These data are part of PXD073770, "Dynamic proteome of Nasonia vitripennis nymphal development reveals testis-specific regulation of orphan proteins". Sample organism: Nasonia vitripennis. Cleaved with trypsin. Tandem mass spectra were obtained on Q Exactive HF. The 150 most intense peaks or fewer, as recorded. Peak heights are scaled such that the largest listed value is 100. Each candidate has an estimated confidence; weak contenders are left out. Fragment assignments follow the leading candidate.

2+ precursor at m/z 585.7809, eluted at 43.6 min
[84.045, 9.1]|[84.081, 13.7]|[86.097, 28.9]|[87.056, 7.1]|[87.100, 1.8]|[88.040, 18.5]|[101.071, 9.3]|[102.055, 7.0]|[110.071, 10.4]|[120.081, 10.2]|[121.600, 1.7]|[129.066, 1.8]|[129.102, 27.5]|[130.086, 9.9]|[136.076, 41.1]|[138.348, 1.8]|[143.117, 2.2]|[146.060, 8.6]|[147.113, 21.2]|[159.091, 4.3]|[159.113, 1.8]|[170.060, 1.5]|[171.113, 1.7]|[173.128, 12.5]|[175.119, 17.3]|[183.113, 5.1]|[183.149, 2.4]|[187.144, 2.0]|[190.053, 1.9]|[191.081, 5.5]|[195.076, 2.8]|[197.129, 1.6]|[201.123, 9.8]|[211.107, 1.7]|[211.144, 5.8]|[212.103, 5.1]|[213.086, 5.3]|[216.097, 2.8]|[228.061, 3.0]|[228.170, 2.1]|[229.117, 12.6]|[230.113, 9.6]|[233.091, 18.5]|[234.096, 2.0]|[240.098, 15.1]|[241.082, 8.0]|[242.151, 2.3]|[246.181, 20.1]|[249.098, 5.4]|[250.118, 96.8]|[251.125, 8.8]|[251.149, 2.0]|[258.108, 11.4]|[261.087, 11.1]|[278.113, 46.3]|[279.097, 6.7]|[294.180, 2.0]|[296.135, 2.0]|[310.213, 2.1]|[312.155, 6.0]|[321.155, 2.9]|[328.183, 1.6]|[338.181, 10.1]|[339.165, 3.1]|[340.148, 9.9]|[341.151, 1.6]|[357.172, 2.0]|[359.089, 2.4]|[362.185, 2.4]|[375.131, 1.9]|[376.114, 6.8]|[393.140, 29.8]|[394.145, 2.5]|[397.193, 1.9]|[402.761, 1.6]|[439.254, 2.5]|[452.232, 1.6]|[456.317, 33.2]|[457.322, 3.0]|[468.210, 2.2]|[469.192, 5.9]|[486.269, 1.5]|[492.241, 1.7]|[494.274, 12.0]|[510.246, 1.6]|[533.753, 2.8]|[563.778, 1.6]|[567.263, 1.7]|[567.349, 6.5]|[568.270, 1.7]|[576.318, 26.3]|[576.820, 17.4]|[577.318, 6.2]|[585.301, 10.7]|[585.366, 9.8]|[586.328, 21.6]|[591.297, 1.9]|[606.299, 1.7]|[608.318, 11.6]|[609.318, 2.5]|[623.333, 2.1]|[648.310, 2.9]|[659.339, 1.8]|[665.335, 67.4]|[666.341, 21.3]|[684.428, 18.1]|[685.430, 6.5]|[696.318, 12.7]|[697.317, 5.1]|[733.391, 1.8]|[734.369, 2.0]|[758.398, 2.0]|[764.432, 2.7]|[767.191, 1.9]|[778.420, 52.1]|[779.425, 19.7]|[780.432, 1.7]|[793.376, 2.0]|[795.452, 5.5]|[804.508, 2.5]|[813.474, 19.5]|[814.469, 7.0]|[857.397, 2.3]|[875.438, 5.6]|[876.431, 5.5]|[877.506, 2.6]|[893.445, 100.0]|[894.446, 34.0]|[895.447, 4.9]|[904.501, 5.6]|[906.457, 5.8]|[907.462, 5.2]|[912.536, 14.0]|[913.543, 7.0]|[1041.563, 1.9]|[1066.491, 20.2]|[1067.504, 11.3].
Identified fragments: y1 at 175.119, y2 at 338.181, y4 at 494.274, y5 at 608.318, y6 at 665.335, y7 at 778.420, y8 at 893.445, b2 at 278.113, b3 at 393.140, y2-NH3 at 321.155, y6-NH3 at 648.310, y8-H2O at 875.438, b2-NH3 at 261.087, b3-H2O at 375.131, b3-NH3 at 376.114, a1 at 87.056, a2 at 250.118, internal LG-CO at 143.117, internal LG at 171.113, internal DL-CO at 201.123, internal DL at 229.117, internal YD at 279.097, imm. L/I at 86.097, imm. D at 88.040, imm. Y at 136.076, imm. L/I M+1 at 87.100, b3 M+1 at 394.145, y5 M+1 at 609.318, y6 M+1 at 666.341, y7 M+1 at 779.425, y7 M+2 at 780.432, y8 M+1 at 894.446, y8 M+2 at 895.447
Possible identities:
  NYDLGNGVYR [near certain]
Modifications: none
Elemental formula: C51H75N15O17
Theoretical neutral mass: 1169.5465 Da
Intensity explained: 50%
Backbone bonds with an ion: 7 of 9
Order taken from the database: N1-Y2, G7-V8